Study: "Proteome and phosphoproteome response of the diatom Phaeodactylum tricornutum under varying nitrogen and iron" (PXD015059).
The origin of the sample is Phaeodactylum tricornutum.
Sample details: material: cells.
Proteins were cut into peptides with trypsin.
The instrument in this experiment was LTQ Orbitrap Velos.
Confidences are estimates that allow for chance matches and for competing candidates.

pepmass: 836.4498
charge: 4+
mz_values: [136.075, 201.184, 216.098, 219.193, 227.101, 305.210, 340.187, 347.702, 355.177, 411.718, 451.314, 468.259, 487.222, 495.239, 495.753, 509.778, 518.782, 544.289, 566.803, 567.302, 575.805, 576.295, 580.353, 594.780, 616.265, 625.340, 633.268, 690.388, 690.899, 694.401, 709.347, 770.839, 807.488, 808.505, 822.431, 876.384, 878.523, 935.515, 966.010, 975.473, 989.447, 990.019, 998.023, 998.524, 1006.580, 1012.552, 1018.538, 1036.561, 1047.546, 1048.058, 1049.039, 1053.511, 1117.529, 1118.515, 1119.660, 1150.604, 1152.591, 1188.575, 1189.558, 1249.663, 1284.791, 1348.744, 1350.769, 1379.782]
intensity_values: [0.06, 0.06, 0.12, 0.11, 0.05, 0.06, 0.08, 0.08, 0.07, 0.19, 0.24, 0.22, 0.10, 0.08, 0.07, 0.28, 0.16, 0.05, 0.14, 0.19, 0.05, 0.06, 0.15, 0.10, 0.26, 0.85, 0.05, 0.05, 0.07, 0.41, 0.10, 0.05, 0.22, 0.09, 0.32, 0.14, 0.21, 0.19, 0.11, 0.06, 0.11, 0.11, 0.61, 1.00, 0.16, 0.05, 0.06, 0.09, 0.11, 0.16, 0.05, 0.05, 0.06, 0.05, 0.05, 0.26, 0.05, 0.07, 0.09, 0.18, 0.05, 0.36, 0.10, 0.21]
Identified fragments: 451.314 is y1 +K(+304.21); 580.353 is y2 +E; 694.401 is y3 +N; 347.702 is y3++; 807.488 is y4 +L; 878.523 is y5 +A; 1006.580 is y6 +Q; 1119.660 is y7 +I; 1379.782 is y9 +PY; 690.388 is y9++; 998.023 is y14++; 1047.546 is y15++ +V; 709.347 is b3 +(+304.21)-M(+15.99)QE; 822.431 is b4 +I; 935.515 is b5 +L; 1036.561 is b6 +T; 1150.604 is b7 +N; 1249.663 is b8 +V; 1348.744 is b9 +V; 1018.538 is b6-H2O; 216.098 is TN internal; 227.101 is EP internal; 340.187 is PLE internal; 487.222 is PLEM(+15.99) internal; 616.265 is PLEM(+15.99)E internal; 136.075 is imm(Y); 305.210 is whole tag; 998.524 is y14++ iso1
What it could be:
1) (+304.21)-M(+15.99)QEILTNVVPLEM(+15.99)EPYIQALNEK(+304.21), probability 0.99
Formula: C134[13C]14H244N34[15N]2O46S2; Monoisotopic mass: 3341.7712 Da; Matched intensity: 58%; Bonds covered: 15 of 22; Organism: Phaeodactylum tricornutum; Measured neutral mass: 3341.770 Da; Stretches of unproven order: M1-E3, P10-E14, P15-Y16